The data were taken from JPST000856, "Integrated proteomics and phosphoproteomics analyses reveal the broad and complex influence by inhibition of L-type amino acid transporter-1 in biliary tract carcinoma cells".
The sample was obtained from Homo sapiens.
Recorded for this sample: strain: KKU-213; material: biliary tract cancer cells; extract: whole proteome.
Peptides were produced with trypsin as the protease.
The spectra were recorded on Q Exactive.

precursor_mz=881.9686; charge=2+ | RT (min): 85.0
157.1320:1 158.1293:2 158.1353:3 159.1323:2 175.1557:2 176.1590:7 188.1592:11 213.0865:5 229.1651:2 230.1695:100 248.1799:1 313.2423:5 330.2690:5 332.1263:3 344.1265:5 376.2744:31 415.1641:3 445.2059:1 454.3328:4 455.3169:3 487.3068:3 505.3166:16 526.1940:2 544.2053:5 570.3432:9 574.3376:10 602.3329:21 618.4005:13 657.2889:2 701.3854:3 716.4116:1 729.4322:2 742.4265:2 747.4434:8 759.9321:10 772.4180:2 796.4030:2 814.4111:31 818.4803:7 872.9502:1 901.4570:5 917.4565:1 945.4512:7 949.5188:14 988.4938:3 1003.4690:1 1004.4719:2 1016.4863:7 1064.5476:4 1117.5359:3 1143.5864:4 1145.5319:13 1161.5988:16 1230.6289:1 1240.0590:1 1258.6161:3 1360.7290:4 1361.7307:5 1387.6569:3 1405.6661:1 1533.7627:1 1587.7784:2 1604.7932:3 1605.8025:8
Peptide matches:
1) (+42.01)-SDK(+229.16)PDMAEIEK(+229.16) (prob. 99%)
Calculated monoisotopic mass: 1761.9224 Da; Error: +0.1 ppm; Cleavages seen: 9 of 10; Taxon: Homo sapiens; Neutral mass: 1761.923 Da
Fragment matches: 376.27 y1 | 505.32 y2 | 618.40 y3 | 747.44 y4 | 818.48 y5 | 949.52 y6 | 1064.55 y7 | 1161.60 y8 | 759.93 y9++ | 602.33 b3 | 814.41 b5 | 945.45 b6 | 1016.49 b7 | 1145.53 b8 | 1258.62 b9 | 1387.66 b10 | 487.31 y2-H2O | 729.43 y4-H2O | 1143.59 y8-H2O | 796.40 b5-H2O | 574.34 a3 | 917.46 a6 | 988.49 a7 | 1117.54 a8 | 213.09 int PD | 332.13 int MAE | 344.13 int PDM | 415.16 int PDMA | 455.32 int K(+229.16)P | 544.21 int PDMAE | 570.34 int DK(+229.16)P | 657.29 int PDMAEI | 701.39 int K(+229.16)PDM | 230.17 tag ion